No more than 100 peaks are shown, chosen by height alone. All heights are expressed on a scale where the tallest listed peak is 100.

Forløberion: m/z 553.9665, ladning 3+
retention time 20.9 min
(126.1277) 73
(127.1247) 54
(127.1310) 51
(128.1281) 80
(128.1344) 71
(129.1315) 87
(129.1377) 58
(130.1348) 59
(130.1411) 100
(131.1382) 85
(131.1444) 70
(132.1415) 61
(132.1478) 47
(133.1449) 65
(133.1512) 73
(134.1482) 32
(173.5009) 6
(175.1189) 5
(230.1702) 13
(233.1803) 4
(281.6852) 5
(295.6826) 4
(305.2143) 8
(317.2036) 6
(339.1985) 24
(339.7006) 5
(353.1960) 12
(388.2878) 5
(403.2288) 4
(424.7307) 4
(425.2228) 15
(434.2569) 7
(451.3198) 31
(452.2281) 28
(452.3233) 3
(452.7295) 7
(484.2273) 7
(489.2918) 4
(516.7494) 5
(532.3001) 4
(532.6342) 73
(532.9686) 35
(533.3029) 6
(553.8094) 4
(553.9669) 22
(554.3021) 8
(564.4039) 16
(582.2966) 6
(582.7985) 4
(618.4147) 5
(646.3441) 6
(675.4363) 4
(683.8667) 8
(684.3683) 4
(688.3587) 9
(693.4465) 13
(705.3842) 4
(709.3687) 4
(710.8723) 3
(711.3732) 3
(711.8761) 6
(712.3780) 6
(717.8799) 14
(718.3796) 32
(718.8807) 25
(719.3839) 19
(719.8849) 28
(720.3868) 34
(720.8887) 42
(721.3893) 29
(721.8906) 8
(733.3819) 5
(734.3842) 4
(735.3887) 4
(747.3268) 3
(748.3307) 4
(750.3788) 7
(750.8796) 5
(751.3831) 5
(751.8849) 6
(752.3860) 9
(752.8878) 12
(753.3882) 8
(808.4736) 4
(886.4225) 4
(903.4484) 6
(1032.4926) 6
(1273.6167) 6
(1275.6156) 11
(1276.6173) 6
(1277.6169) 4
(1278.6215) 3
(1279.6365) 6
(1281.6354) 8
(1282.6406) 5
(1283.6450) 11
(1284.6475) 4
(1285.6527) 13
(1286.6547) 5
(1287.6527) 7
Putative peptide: (+304.21)-ERDM(+15.99)DELK(+304.21) (confident)
PTMs: a TMTpro tag on the N-terminus, oxidation on M4 and a TMTpro tag on K8
Calculated mass: 1658.8795 Da
Error: -1.1 ppm
Bond coverage: 7 of 7
From protein: Sodium/potassium-transporting ATPase subunit alpha-1 (Atp1a1, P06685)
Peaks accounted for: 451.3198 [y1]; 564.4039 [y2]; 693.4465 [y3]; 808.4736 [y4]; 434.2569 [b1]; 295.6826 [b2^2]; 705.3842 [b3]; 353.1960 [b3^2]; 484.2273 [b5^2]; 675.4363 [y3-H2O]; 688.3587 [b3-NH3]; 903.4484 [b5-CH4SO]; 1032.4926 [b6-CH4SO]; 532.6342 [precursor-CH4SO^3]; 553.9669 [precursor^3]; 305.2143 [tag ion]; 126.1277 [reporter]; 127.1247 [reporter]; 127.1310 [reporter]; 128.1281 [reporter]; 128.1344 [reporter]; 129.1315 [reporter]; 129.1377 [reporter]; 130.1348 [reporter]; 130.1411 [reporter]; 131.1382 [reporter]; 131.1444 [reporter]; 132.1415 [reporter]; 132.1478 [reporter]; 133.1449 [reporter]; 133.1512 [reporter]; 134.1482 [reporter]; 452.3233 [y1 iso1]; 532.9686 [precursor-CH4SO^3 iso1]; 533.3029 [precursor-CH4SO^3 iso2]; 554.3021 [precursor^3 iso1]

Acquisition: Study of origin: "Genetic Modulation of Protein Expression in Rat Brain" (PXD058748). Sampled organism(s): Rattus norvegicus. Experimental condition: material: whole brain. Digestion of the proteins employed trypsin. Peptides were fragmented with HCD and the spectra were recorded on Orbitrap Fusion.